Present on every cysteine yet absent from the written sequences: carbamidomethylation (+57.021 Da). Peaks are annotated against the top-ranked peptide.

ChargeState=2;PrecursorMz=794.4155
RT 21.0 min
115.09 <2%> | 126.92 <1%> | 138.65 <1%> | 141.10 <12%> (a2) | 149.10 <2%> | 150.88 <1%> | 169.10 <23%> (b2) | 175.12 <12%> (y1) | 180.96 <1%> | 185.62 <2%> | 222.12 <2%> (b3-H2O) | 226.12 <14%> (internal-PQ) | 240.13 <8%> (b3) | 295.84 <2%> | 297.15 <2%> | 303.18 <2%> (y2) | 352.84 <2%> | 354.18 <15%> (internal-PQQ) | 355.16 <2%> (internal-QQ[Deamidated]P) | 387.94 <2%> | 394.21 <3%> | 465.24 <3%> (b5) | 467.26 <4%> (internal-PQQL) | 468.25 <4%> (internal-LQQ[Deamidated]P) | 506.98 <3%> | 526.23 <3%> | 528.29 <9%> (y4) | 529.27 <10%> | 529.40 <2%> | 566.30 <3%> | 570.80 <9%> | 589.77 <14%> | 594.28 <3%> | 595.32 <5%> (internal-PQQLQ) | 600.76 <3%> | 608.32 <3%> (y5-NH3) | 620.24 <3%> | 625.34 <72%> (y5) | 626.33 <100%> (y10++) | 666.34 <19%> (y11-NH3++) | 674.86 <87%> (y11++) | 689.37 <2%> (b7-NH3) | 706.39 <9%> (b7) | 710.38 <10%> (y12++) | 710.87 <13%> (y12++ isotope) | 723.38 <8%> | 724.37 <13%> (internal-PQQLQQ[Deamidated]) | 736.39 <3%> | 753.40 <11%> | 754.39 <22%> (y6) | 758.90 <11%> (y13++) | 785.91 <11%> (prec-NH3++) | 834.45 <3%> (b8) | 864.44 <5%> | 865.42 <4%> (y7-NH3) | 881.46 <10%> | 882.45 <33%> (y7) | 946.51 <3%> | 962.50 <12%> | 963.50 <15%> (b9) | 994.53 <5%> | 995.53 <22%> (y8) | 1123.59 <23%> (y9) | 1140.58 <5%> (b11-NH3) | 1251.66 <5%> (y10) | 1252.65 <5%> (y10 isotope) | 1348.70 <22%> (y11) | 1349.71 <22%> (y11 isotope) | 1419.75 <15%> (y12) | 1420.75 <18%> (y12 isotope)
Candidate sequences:
1. APAPQQLQQ[Deamidated]PPQQR [medium, 65%]
2. APAPQQLQQPPQ[Deamidated]QR [very low, 30%]
Too few site-determining ions to place the modification firmly.
Protein's organism: Homo sapiens | Measured neutral mass: 1586.816 Da

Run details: The analysed material came from Homo sapiens. Fragmentation by HCD.